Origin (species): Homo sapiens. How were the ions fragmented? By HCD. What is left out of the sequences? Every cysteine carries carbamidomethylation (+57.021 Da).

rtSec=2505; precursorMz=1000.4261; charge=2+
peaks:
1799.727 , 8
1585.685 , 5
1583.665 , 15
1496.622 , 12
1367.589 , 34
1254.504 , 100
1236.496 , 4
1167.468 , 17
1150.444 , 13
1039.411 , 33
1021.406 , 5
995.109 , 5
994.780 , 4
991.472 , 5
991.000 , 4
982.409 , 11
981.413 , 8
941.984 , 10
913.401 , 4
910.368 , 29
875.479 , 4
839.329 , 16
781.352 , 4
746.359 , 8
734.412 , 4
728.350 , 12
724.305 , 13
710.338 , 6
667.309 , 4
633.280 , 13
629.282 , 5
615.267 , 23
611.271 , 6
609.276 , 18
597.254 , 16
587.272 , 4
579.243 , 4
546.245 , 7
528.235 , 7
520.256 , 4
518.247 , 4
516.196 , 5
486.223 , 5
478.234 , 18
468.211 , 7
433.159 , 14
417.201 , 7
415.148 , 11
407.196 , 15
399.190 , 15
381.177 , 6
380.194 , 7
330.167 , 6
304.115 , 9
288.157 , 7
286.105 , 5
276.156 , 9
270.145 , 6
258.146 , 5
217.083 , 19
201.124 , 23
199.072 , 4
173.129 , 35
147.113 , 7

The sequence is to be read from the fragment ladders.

Precursor: m/z 1000.4261; charge: 2+; neutral mass: 1998.838 Da.

y series, read from the C-terminus, beginning at water plus a proton (19.018):
y1 147.113: +128.095 = K
y2 276.156: +129.043 = E
y3 407.196: +131.040 = M
y4 478.234: +71.038 = A
y5 609.276: +131.042 = M
y6 724.305: +115.029 = D
y7 839.329: +115.024 = D
y8 910.368: +71.039 = A
y9 1039.411: +129.043 = E
y10 1167.468: +128.057 = Q
y11 1254.504: +87.036 = S
y12 1367.589: +113.085 = L/I
y13 1496.622: +129.033 = E
y14 1583.665: +87.043 = S
y16 1799.727: +216.062 = a gap that fits D + T, or E + S (order open)
From the last y ion to the whole peptide (MH+): 200.12 = a gap that fits L/I + S, or T + V (order open)

Beginning at a proton (1.007), read the b ions from the N-terminus:
b2 201.124: +200.117 = a gap that fits L/I + S, or T + V (order open)
b3 288.157: +87.033 = S
b4 417.201: +129.044 = E
b6 633.280: +216.079 = a gap that fits D + T, or E + S (order open)
b7 746.359: +113.079 = L/I

These singly charged ions give only part of the sequence: [gap 200.117]SESELSQEADDMAMEK. Any L could be I.

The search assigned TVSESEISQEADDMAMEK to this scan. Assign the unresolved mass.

TV weighs 200.116, for the gap of 200.117.
The peptide's calculated mass is 1998.840 Da.

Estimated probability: 99%
Ion assignments: y1+ 147.113, a2+ 173.129, int. SE-H2O 199.072, b2+ 201.124, int. SE 217.083, y2-H2O+ 258.146, b3-H2O+ 270.145, y2+ 276.156, int. SES-H2O 286.105, b3+ 288.157, int. SES 304.115, int. SEI 330.167, b4-H2O+ 399.190, y3+ 407.196, b4+ 417.201, int. SESE 433.159, y4+ 478.234, b5-H2O+ 486.223, y5+ 609.276, b6-H2O+ 615.267, b6+ 633.280, y6+ 724.305, b7-H2O+ 728.350, b7+ 746.359, y7+ 839.329, y8+ 910.368, y9-H2O+ 1021.406, y9+ 1039.411, y10-NH3+ 1150.444, y10+ 1167.468, y11-H2O+ 1236.496, y11+ 1254.504, y12+ 1367.589, y13+ 1496.622, y14+ 1583.665, y16+ 1799.727